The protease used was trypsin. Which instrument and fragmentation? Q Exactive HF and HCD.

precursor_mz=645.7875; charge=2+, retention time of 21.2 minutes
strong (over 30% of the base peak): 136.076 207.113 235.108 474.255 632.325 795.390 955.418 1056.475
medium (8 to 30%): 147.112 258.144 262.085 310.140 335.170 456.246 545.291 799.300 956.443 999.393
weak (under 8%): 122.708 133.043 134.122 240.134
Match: AYTC(+57.02)YSAPTEK [99%]
Mods: carbamidomethylation on C4
Chemical formula: C56H83N13O20S
Explained intensity: 91%
Backbone bonds with an ion: 7 of 10
Observed mass: 1289.560 Da
Interpreted peaks: 147.112 = y1; 474.255 = y4; 545.291 = y5; 632.325 = y6; 795.390 = y7; 955.418 = y8; 1056.475 = y9; 235.108 = b2; 258.144 = y2-H2O; 456.246 = y4-H2O; 799.300 = b7-H2O; 207.113 = a2; 262.085 = internal-TC(+57.02); 133.043 = imm. C(cam); 136.076 = imm. Y